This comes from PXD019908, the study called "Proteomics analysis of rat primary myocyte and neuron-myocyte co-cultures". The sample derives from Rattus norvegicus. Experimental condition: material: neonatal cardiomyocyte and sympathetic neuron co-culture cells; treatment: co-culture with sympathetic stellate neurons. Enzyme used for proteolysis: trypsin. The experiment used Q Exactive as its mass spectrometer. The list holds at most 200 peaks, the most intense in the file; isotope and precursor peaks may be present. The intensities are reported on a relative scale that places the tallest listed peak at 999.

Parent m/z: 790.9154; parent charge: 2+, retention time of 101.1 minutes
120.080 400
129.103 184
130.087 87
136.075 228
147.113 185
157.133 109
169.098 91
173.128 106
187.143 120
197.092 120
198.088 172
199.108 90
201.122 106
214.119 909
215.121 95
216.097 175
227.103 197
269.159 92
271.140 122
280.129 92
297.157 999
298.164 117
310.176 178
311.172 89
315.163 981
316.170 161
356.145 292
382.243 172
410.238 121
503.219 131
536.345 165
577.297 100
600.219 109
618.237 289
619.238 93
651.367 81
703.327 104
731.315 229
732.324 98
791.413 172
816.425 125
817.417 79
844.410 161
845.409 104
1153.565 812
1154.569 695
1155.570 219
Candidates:
* VNTLPEEFDLLYK [almost certain]
Modifications: none; Calculated mass: 1579.8134 Da; Error: +1.8 ppm; Explained intensity: 76%; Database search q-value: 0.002; Protein: Popeye domain containing 2 (Popdc2, A0A8I6GG90); Species: Rattus norvegicus; Observed mass: 1579.816 Da; Order not fixed by the main ion series: V1-N2, P5-F8
Peak labels: 297.157 [b3-H2O], 315.163 [b3], 214.119 [b2], 1153.565 [y9], 1154.569 [y9 isotope], 120.080 [imm(F)], 356.145 [PEE internal], 618.237 [PEEFD internal], 136.075 [imm(Y)], 1155.570 [y9 2nd isotope], 227.103 [PE internal], 147.113 [y1], 129.103 [y1-H2O], 310.176 [y2], 216.097 [NT internal], 198.088 [NT-H2O internal], 536.345 [y4], 316.170 [b3 isotope], 410.238 [b4-H2O], 197.092 [b2-NH3], 577.297 [y9^2], 215.121 [b2 isotope], 619.238 [PEEFD internal isotope], 199.108 [PE-CO internal], 130.087 [y1-NH3], 651.367 [y5]